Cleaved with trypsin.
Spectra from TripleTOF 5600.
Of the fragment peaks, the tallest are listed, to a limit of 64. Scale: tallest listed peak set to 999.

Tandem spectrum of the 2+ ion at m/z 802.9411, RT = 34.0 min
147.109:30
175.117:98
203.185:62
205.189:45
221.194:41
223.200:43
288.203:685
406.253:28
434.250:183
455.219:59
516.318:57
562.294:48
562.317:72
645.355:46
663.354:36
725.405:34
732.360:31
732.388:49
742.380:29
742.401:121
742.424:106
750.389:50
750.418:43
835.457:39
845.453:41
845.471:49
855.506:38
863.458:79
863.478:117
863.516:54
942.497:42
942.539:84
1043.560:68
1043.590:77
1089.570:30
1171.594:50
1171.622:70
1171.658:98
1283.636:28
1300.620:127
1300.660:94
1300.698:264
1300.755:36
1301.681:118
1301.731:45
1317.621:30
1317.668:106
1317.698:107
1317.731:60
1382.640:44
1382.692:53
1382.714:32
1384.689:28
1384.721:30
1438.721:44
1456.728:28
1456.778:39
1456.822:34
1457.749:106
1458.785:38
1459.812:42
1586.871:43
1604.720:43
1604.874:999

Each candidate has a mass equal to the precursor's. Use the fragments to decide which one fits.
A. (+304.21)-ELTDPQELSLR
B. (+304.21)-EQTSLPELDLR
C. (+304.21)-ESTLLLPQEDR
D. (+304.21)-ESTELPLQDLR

It's B: (+304.21)-EQTSLPELDLR. Ion matches (b and y): 5 for A, 16 for B, 3 for C and 5 for D.

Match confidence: near certain
Annotated peaks:
m/z 175.117: y1
m/z 288.203: y2
m/z 516.318: y4
m/z 645.355: y5
m/z 742.401: y6
m/z 855.506: y7
m/z 942.539: y8
m/z 1043.560: y9
m/z 1171.622: y10
m/z 434.250: b1
m/z 562.317: b2
m/z 663.354: b3
m/z 750.389: b4
m/z 863.478: b5
m/z 1089.570: b7
m/z 1317.698: b9
m/z 732.388: b4-H2O
m/z 845.471: b5-H2O
m/z 1300.660: b9-NH3
m/z 406.253: a1
m/z 1604.874: p